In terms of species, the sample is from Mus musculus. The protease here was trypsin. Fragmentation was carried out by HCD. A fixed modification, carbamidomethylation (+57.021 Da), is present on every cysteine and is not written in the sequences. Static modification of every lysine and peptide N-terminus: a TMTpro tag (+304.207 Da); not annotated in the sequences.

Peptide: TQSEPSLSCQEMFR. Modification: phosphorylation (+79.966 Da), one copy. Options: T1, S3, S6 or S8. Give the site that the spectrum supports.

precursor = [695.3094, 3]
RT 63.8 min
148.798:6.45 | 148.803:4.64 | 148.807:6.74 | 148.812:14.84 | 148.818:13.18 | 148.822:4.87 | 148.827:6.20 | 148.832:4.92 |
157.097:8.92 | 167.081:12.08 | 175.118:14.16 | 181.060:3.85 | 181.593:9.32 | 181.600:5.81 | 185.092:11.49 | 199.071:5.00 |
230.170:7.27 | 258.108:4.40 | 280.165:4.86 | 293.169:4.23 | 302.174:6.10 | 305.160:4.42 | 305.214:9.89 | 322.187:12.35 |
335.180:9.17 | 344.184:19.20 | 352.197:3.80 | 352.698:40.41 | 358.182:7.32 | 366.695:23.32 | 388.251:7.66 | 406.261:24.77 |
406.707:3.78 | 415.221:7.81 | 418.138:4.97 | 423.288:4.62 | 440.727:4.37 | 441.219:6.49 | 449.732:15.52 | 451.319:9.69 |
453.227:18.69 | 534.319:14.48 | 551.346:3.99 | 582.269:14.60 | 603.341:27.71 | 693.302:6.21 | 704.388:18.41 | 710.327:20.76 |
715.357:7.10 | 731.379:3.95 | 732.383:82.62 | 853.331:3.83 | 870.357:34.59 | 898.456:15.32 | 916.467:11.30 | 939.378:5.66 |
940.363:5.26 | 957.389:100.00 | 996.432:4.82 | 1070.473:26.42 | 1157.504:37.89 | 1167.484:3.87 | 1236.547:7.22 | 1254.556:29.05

Modification at S3 explains b1 at 406.261 and b2 at 534.319; modification at T1 does not. With the modification on S3 there is a fit to y9 at 1157.504 and y10 at 1254.556; with it on S6 there is not. Placement on S3 fits y7 at 957.389, y9 at 1157.504 and y10 at 1254.556; placement on S8 does not. The modified site is S3, giving TQS[Phospho]EPSLSCQEMFR.

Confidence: near certain
Peak assignments:
157.097,internal PS-CO
167.081,internal PS-H2O
175.118,y1
185.092,internal PS
258.108,internal QE
305.160,y2-NH3
305.214,tag ion
322.187,y2
406.261,b1
418.138,internal CQE
453.227,y3
534.319,b2
582.269,y4
603.341,b3-H3PO4
693.302,y5-NH3
710.327,y5
732.383,b4-H3PO4
853.331,y6-NH3
870.357,y6
916.467,b6-H3PO4
939.378,y7-H2O
940.363,y7-NH3
957.389,y7
996.432,b6-H2O
1070.473,y8
1157.504,y9
1236.547,y10-H2O
1254.556,y10